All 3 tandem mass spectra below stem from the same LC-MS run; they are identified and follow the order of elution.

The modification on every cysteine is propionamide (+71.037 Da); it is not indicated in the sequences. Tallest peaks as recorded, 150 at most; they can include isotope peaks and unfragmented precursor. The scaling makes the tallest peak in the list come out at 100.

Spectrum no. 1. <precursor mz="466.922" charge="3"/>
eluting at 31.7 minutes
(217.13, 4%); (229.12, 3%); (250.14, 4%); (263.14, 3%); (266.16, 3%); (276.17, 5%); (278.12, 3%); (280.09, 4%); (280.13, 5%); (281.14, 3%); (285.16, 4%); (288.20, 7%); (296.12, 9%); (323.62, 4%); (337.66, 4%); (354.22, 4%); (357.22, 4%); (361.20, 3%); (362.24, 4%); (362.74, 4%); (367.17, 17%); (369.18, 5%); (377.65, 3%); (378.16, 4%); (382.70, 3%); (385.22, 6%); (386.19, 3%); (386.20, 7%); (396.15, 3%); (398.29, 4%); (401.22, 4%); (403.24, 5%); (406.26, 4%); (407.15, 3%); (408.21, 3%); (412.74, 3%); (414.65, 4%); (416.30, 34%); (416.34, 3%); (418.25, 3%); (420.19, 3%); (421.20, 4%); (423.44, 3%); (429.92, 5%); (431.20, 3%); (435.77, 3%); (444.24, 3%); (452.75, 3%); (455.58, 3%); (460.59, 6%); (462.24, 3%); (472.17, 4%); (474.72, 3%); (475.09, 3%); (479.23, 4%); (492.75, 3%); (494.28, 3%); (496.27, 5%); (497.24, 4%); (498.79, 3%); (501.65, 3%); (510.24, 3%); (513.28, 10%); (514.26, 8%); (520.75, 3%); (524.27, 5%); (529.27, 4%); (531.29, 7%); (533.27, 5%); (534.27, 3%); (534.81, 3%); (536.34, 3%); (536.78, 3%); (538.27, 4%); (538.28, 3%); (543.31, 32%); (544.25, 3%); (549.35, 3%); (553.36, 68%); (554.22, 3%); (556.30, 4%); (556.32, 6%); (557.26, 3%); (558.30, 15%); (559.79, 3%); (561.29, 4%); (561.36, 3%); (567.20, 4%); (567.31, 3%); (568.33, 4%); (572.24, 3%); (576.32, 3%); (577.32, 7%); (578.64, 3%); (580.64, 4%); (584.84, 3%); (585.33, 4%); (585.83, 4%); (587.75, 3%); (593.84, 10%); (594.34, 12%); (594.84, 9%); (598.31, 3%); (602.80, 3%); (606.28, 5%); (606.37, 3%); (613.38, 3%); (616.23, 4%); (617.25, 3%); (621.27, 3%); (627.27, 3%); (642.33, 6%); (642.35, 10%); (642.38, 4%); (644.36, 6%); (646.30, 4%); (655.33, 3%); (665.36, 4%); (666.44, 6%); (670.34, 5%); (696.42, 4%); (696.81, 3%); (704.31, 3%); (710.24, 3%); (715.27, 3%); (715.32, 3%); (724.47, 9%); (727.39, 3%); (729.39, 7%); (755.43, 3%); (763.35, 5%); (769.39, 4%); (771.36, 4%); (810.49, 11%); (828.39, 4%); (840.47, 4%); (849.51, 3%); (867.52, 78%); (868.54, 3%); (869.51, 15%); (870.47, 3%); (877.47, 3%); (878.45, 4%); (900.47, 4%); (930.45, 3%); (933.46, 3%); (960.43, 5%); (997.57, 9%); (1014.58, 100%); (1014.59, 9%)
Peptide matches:
* DPTAFGSGIHKIR: very high
Formula: C62H99N19O18
Calculated mass: 1397.7415 Da
Fragment ions: 288.20 y2; 296.12 b3-H2O; 362.24 y6++; 367.17 b4-H2O; 398.29 y3-H2O; 416.30 y3; 498.79 y9-H2O++; 534.81 y10-NH3++; 543.31 y10++; 553.36 y4; 584.84 y11-H2O++; 585.33 y11-NH3++; 593.84 y11++; 594.34 y11++ isotope; 594.84 y11++ 2nd isotope; 642.38 y12++; 666.44 y5; 715.32 b8-H2O; 810.49 y7; 828.39 b9-H2O; 849.51 y8-H2O; 867.52 y8; 997.57 y9-NH3; 1014.58 y9

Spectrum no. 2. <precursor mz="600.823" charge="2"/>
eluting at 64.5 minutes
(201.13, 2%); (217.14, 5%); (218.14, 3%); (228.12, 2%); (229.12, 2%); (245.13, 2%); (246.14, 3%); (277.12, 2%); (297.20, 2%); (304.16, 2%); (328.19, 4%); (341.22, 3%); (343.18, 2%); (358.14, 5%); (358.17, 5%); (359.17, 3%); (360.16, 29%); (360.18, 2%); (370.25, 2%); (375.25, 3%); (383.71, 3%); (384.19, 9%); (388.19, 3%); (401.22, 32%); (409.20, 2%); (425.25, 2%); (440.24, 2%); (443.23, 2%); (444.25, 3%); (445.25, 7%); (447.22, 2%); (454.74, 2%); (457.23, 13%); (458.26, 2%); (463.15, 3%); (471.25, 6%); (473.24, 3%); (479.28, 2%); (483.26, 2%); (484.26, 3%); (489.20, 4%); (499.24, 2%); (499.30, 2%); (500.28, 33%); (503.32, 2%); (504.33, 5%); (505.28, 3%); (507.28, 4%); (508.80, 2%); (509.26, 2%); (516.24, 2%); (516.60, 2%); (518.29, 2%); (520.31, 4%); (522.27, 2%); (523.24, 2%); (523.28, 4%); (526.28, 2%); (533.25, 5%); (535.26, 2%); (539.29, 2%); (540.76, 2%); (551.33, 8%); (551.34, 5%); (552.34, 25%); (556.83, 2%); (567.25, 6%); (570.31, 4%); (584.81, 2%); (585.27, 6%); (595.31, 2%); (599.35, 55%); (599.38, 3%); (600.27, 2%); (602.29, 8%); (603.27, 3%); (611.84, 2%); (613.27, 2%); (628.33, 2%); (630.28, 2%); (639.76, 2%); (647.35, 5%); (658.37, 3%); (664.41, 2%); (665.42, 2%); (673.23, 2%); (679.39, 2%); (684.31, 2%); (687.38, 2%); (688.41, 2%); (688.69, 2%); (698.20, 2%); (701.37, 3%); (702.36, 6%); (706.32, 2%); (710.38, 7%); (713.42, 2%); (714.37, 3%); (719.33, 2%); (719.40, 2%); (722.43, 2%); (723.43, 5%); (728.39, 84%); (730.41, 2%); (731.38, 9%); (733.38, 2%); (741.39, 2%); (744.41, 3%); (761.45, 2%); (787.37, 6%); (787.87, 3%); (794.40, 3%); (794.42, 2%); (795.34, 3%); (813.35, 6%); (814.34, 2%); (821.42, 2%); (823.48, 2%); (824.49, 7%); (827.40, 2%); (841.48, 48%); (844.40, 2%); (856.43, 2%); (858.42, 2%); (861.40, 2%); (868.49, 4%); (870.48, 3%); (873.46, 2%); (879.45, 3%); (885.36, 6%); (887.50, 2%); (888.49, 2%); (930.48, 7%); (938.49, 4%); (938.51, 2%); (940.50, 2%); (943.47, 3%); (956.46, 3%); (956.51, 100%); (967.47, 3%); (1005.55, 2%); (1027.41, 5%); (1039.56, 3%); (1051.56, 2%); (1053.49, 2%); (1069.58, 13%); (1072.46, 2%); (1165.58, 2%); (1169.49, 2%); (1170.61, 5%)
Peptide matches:
* MLDLEVVPER: very high
Formula: C52H89N13O17S
Calculated mass: 1199.6220 Da
Fragment ions: 217.14 a2; 245.13 b2; 304.16 y2; 328.19 int. EVV; 360.16 b3; 384.19 y3-NH3; 401.22 y3; 445.25 a4; 457.23 int. DLEV; 471.25 int. LDLE; 473.24 b4; 483.26 y4-NH3; 500.28 y4; 701.37 b6; 710.38 y6-H2O; 728.39 y6; 823.48 y7-H2O; 841.48 y7; 938.49 y8-H2O; 956.51 y8; 1051.56 y9-H2O; 1069.58 y9

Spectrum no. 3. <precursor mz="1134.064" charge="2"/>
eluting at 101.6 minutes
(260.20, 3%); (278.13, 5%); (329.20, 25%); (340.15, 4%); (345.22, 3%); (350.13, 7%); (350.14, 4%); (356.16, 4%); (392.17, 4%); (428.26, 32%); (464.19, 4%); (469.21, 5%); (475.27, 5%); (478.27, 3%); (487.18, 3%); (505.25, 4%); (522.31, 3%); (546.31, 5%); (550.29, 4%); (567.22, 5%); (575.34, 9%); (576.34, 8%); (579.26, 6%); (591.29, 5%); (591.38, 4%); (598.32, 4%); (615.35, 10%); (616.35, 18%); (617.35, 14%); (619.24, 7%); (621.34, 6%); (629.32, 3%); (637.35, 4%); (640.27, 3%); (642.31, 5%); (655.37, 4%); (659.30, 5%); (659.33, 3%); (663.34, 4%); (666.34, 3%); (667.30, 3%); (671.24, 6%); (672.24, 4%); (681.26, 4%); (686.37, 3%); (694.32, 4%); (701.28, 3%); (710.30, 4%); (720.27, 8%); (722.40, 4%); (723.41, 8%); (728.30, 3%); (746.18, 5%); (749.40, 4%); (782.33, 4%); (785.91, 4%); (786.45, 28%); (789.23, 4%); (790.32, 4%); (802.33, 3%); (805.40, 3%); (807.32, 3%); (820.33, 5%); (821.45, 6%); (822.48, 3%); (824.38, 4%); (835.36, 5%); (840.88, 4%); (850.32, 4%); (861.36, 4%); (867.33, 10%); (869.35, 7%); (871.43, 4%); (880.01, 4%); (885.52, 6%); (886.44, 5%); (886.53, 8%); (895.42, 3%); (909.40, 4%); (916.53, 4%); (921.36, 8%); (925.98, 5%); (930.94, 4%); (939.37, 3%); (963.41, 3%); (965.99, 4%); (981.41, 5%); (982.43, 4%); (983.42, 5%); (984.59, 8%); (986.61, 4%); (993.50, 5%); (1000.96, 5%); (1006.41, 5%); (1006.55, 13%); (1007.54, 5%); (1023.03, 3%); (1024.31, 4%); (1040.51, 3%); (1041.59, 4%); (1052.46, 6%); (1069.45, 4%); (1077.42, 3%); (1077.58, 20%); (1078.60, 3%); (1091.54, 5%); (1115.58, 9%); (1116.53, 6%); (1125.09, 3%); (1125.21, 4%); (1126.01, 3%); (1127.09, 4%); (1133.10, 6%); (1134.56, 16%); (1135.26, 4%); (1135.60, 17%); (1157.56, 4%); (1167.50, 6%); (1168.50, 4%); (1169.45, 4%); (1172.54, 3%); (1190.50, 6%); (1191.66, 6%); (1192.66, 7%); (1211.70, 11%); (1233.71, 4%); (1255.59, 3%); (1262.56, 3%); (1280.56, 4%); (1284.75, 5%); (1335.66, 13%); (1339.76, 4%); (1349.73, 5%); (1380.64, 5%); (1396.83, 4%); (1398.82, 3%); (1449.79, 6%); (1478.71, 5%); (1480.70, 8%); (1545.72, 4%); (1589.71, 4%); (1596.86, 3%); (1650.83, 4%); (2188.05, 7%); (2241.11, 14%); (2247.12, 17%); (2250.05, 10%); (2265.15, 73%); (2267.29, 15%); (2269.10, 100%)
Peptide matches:
* YDAFCFTSALAGQVFFVPGR: very high
Formula: C107H151N25O28S
Calculated mass: 2266.0881 Da
Fragment ions: 329.20 y3; 350.14 b3; 428.26 y4; 575.34 y5; 671.24 b5; 672.24 b5 isotope; 722.40 y6; 821.45 y7; 1006.41 b8; 1006.55 y9; 1077.42 b9; 1077.58 y10; 1190.50 b10; 1449.79 y14; 1545.72 b14; 1596.86 y15

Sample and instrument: Organism(s): Homo sapiens. Experimental condition: material: cerebral cortex; clinical group: Alzheimer disease; extract: sarkosyl-insoluble fraction. Digestion: trypsin. The mass spectrometer was timsTOF Pro.